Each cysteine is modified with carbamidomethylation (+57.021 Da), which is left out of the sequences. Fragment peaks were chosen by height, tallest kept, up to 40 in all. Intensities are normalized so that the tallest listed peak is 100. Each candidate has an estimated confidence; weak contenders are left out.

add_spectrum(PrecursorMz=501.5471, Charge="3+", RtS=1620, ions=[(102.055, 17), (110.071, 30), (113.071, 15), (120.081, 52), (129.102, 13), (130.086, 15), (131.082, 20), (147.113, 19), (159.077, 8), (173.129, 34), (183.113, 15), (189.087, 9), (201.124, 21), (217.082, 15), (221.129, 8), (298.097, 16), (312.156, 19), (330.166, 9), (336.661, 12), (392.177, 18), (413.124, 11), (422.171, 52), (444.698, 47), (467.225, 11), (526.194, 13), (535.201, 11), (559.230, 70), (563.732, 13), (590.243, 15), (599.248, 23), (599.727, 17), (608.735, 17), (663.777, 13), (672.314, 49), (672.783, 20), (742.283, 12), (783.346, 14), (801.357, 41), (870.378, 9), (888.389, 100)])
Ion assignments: no assignments
Plausible peptides: not identified
Observed mass: 1501.619 Da

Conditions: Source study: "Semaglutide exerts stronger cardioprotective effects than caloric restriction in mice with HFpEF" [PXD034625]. The sample comes from Mus musculus. Conditions of this sample: material: blood plasma. enzyme=trypsin. Precursors were fragmented using HCD.